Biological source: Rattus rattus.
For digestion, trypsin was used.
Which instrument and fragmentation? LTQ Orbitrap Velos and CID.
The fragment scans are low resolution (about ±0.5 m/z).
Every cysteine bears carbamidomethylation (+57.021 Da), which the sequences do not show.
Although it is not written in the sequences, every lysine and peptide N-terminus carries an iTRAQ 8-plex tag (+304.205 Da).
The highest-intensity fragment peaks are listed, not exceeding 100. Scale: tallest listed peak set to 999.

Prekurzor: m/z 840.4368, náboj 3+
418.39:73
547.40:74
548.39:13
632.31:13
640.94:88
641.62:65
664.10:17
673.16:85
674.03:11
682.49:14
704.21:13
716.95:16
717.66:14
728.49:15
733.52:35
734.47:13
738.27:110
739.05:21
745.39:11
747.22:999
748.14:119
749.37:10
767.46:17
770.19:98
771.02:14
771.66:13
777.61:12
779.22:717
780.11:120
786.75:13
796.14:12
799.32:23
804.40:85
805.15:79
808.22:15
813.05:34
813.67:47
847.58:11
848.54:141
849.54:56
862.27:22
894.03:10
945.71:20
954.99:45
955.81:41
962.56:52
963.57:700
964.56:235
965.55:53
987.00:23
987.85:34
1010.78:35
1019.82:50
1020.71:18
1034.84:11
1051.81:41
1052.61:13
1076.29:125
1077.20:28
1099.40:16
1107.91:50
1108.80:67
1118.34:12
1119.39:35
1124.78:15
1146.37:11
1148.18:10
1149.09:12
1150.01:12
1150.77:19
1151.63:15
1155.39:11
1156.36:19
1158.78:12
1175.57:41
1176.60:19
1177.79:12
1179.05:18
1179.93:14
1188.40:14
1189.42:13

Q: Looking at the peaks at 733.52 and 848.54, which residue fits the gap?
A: The observed gap, 115.02, agrees with the residue mass of aspartate (D), 115.03.

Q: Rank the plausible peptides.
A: LEGEDDPDRSM[Oxidation]KLSFR (prob. 0.99)

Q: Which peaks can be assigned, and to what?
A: 418.39 b1+, 547.40 b2+, 548.39 b2+ iso1, 673.16 y8++, 733.52 b4+, 734.47 b4+ iso1, 770.19 y10-H2O++, 779.22 y10++, 848.54 b5+, 849.54 b5+ iso1, 963.57 b6+, 964.56 b6+ iso1, 987.00 y14++, 1051.81 y15++, 1175.57 b8+, 1176.60 b8+ iso1